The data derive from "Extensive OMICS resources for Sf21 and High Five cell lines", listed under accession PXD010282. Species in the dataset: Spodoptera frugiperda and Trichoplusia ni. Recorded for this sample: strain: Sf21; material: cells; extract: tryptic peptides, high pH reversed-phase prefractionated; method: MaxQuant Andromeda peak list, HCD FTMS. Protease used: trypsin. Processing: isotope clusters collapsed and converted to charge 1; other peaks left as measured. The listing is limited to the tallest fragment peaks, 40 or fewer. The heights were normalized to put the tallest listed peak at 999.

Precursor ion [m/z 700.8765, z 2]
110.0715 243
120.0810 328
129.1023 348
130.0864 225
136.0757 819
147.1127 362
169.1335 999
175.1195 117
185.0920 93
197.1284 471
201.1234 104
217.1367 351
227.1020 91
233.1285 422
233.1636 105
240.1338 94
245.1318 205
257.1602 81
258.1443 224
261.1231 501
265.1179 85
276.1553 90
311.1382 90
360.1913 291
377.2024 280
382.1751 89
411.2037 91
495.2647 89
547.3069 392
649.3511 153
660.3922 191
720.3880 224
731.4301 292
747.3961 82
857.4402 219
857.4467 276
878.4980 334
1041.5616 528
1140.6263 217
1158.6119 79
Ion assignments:
ion	m/z
y1 +K	147.1127
y2 +E	276.1553
y3 +T	377.2024
y5 +GL	547.3069
y6 +L	660.3922
y7 +A	731.4301
y8 +F	878.4980
y9 +Y	1041.5616
y10 +V	1140.6263
b2 +YP	261.1231
b3 +V	360.1913
y1-18	129.1023
y1-17	130.0864
y2-18	258.1443
a2	233.1285
internal PV-28	169.1335
internal PV	197.1284
internal YF	311.1382
internal YFA	382.1751
imm F	120.0810
imm Y	136.0757
Peptide: YPVYFALGLTEK
Probability correct: 0.99
Chemical formula: C69H101N13O18 | Calculated mass: 1399.7388 Da | Bonds covered: 9 of 11 | Measured neutral mass: 1399.738 Da | Stretches of unproven order: Y1-P2, G8-L9